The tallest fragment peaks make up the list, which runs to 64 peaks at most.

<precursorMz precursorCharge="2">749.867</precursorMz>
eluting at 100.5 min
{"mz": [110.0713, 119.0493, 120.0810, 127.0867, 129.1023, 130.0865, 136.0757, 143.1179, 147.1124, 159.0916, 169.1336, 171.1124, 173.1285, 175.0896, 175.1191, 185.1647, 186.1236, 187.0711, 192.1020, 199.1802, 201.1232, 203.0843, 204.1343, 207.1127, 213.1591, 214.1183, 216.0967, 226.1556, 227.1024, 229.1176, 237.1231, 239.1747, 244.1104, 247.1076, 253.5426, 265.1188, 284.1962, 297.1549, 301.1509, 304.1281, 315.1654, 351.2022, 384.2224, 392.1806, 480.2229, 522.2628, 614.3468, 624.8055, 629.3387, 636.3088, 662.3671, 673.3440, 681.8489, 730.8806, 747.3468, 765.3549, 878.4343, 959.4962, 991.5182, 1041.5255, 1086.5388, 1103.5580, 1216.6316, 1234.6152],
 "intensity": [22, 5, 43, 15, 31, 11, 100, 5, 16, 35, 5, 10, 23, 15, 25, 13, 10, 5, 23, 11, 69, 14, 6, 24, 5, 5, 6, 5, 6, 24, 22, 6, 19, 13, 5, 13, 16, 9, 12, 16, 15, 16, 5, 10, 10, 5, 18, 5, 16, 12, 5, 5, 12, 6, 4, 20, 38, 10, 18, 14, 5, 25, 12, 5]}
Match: YTGWLLENGNFGK
How sure: confident
Elemental formula: C70H99N17O20; Share of listed intensity explained: 43%; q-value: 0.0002; Source protein: peptidylprolyl isomerase (NEMVEDRAFT_v1g245848, A7SKD6); Taxon: Nematostella vectensis; Residues the ladder does not order: Y1-T2, G3-W4, G9-N10
Ions assigned:
* 120.08 = imm(F)
* 129.10 = y1-H2O
* 130.09 = y1-NH3
* 136.08 = imm(Y)
* 147.11 = y1
* 159.09 = imm(W)
* 186.12 = y2-H2O
* 204.13 = y2
* 237.12 = a2
* 247.11 = b2-H2O
* 265.12 = b2
* 304.13 = b3-H2O
* 351.20 = y3
* 522.26 = y5
* 636.31 = y6
* 747.35 = y7-H2O
* 765.35 = y7
* 878.43 = y8
* 991.52 = y9
* 1234.62 = y11

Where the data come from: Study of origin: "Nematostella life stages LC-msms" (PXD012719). Organism of origin: Nematostella vectensis. The protease used was trypsin. Mass spectrometer: Q Exactive. Fragmentation method: HCD.